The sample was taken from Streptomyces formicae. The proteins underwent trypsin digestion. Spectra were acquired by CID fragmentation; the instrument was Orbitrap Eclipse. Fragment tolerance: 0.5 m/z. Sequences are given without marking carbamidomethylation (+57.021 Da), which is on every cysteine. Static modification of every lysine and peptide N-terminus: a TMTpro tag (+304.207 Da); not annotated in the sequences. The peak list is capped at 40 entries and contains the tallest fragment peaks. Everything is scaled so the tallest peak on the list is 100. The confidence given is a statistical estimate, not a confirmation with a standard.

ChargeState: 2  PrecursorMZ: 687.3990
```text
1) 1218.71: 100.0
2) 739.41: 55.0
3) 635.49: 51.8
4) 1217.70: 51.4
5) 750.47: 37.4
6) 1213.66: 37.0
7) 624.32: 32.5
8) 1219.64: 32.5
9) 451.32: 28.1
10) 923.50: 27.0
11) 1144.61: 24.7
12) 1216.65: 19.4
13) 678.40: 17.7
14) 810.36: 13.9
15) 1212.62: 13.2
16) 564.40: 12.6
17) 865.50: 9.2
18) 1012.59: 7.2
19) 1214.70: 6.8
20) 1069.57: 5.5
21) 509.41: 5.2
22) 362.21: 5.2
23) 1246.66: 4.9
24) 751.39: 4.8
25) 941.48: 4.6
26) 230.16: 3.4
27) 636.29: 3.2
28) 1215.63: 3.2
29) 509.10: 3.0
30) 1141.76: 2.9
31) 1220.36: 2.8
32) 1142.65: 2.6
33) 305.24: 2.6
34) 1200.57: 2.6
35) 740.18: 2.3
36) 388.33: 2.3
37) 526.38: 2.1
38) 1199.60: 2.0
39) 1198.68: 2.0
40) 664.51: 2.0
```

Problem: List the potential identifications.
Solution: GFDDALK (confidence 0.99)

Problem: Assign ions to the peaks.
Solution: b(1)+ 362.21; y(1)+ 451.32; b(2)+ 509.41; y(2)+ 564.40; b(3)+ 624.32; y(3)+ 635.49; y(3)+ isotope 636.29; precursor-H2O++ 678.40; b(4)+ 739.41; y(4)+ 750.47; y(4)+ isotope 751.39; b(5)+ 810.36; y(5)+ 865.50; b(6)+ 923.50; y(6)+ 1012.59

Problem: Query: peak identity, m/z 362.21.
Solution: Peak at m/z 362.21, assigned b(1)+: the first residue (G), charge 1+.

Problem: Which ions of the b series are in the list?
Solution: b1, b2, b3, b4, b5 and b6.

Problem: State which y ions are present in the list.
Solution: y1, y2, y3, y4, y5 and y6.